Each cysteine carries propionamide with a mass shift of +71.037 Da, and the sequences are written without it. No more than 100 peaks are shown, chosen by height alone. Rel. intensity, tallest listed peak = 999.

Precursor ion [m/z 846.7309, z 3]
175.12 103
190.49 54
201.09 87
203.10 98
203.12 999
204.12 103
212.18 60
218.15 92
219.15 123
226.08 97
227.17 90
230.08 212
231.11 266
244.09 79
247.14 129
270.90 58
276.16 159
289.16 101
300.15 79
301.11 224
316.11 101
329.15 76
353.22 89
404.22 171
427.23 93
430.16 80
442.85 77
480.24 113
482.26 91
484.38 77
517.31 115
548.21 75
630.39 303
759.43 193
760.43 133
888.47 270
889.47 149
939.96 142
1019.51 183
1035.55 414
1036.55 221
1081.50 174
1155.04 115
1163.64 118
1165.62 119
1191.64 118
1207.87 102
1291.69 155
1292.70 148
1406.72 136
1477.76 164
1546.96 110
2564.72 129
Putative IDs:
1. MVNDAEANSEADQKFEELIQTR (prob. 99%)
Modified residues: none | Chemical formula: C105H168N30O41S | Explained intensity: 68% | Cleavages seen: 14 of 21
Ions assigned:
mz,ion
175.12,y1
276.16,y2
404.22,y3
517.31,y4
630.39,y5
759.43,y6
888.47,y7
1035.55,y8
1163.64,y9
1291.69,y10
1406.72,y11
1477.76,y12
939.96,y16++
231.11,b2
203.12,a2
201.09,int(AE)
227.17,int(LI)
230.08,int(ND)
244.09,int(DQ)
301.11,int(NDA)
316.11,int(DAE)
329.15,int(VND)
430.16,int(NDAE)
204.12,a2 iso1
760.43,y6 iso1
889.47,y7 iso1
1036.55,y8 iso1
1292.70,y10 iso1

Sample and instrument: The sample was digested using trypsin. Spectra were acquired on Q Exactive.